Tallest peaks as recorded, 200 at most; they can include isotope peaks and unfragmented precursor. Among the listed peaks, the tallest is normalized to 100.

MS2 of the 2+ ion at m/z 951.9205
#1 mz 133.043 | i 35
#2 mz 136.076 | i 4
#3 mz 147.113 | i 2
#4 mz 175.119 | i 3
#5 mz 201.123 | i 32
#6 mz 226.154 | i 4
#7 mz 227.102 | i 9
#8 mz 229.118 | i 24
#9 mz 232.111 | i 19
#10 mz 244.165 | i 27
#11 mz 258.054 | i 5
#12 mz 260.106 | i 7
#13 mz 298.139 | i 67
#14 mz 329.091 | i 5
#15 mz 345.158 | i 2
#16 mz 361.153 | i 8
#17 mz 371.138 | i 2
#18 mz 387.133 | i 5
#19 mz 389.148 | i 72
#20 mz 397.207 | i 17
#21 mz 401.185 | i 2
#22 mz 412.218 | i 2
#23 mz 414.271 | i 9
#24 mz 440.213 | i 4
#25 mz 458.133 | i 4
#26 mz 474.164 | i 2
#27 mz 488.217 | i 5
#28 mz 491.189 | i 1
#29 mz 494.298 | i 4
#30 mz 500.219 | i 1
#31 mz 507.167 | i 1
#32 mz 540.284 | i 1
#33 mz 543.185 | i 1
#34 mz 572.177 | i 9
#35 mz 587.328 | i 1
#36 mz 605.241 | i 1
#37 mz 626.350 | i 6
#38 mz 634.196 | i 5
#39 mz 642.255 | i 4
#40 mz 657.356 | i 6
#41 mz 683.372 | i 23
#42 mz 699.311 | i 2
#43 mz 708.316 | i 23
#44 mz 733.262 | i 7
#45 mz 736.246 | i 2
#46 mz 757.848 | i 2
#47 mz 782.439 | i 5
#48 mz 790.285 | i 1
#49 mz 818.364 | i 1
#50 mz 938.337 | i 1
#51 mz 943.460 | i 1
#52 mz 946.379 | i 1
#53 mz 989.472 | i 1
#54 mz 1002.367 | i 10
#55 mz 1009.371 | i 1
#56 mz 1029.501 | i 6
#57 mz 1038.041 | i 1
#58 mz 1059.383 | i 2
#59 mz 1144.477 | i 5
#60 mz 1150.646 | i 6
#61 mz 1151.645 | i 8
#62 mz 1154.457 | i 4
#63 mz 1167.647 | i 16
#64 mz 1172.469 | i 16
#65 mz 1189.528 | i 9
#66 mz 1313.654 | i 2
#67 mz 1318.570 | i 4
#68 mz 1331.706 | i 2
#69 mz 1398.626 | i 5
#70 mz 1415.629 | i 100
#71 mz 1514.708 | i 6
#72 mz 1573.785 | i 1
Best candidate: DIC(+57.02)VPEC(+57.02)SC(+57.02)VGPDGLPK, probability 99%
Chemical formula: C78H127N21O28S3
Bonds covered: 12 of 16
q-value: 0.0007
Order taken from the database: D1-I2, S8-C9, P12-D13, G14-L15
Fragment matches:
1415.629 y13
389.148 b3
133.043 imm C(cam)
201.123 a2
244.165 y2
229.118 b2
708.316 y13++
683.372 y7
232.111 C(+57.02)V-CO internal
227.102 PE internal
1189.528 y11
414.271 y4
361.153 a3
260.106 C(+57.02)V internal
733.262 PEC(+57.02)SC(+57.02)V internal
626.350 y6
1029.501 y10
1514.708 y14
387.133 PEC(+57.02) internal
488.217 b4
634.196 PEC(+57.02)SC(+57.02) internal
782.439 y8
1318.570 y12
226.154 y2-H2O
147.113 y1
371.138 b3-H2O
757.848 y14++
474.164 PEC(+57.02)S internal
699.311 y13-H2O++
507.167 C(+57.02)SC(+57.02)V internal

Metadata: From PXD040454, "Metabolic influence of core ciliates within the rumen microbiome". This one is from Capra hircus. Experimental condition: material: rumen fluid. Digestion was done with trypsin. Instrument | Q Exactive HF.